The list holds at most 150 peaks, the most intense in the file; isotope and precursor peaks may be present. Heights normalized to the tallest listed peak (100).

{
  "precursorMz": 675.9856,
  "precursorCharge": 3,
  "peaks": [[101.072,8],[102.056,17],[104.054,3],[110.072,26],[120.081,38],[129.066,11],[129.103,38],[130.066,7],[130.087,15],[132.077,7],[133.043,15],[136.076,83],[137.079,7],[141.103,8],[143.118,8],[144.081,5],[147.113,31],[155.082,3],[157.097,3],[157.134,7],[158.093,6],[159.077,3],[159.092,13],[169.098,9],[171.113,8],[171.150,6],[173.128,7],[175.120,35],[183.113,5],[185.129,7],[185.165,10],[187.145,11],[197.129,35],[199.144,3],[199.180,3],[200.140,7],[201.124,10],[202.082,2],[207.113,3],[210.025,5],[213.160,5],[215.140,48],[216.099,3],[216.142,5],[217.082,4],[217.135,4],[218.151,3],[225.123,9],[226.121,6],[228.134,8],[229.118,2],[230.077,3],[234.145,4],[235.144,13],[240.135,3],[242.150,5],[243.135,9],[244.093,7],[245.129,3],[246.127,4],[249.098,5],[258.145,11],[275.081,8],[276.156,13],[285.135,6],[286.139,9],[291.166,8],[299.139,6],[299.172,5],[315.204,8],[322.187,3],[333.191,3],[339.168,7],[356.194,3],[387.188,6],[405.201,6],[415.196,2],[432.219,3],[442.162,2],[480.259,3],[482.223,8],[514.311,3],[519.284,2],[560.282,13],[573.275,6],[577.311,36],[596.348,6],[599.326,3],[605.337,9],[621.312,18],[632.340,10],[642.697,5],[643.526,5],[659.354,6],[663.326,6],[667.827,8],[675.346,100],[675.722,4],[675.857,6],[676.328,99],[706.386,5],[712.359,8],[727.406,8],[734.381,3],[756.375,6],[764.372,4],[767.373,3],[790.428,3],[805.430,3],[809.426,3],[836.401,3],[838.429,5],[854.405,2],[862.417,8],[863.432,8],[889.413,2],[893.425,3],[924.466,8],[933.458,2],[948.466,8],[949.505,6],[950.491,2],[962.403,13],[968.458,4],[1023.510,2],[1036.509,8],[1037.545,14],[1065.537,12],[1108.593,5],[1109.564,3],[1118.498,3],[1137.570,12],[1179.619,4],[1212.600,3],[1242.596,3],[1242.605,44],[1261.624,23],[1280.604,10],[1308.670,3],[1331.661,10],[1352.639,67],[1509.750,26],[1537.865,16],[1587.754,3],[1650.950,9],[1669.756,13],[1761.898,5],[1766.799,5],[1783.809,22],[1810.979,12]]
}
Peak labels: a1 (102.056), y1-H2O (129.103), y2-NH3(2+) (130.066), y1-NH3 (130.087), imm(C(cam)) (133.043), imm(Y) (136.076), imm(Y)+i (137.079), y1 (147.113), a2 (215.140), a2+i (216.142), b2-H2O (225.123), b2 (243.135), y2-H2O (258.145), y2 (276.156), b3-H2O (339.168), y3-H2O (387.188), y3 (405.201), y8(2+) (519.284), y5-H2O (663.326), y6 (809.426), y7 (924.466), y8 (1037.545), y9 (1108.593), y10 (1179.619), y11 (1308.670), y13 (1509.750), y14 (1669.756), y15-NH3 (1766.799), y15 (1783.809)
Likeliest peptide: EINC(cam)SNEAALDKYIEEK 99%
Modified residues: carbamidomethylation on C4
Chemical formula: C85H136N22O33S
Mass error: -0.6 ppm
Share of listed intensity explained: 27%
Bond coverage: 12 of 16
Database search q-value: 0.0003
Protein match: Uncharacterized protein (Tb11.02.2530, Q385S6)
Position in protein: 62-78
Species: Trypanosoma brucei
Observed mass: 2024.935 Da
Stretches of unproven order: E1-I2, S5-N6, K12-I14

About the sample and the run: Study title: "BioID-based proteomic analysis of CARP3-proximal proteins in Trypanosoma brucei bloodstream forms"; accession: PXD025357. This sample is of Trypanosoma brucei origin. Sample details: material: cells; time: bloodstream form. The proteins underwent trypsin digestion. Instrument | Q Exactive. Processing: isotope clusters collapsed and converted to charge 1; other peaks left as measured.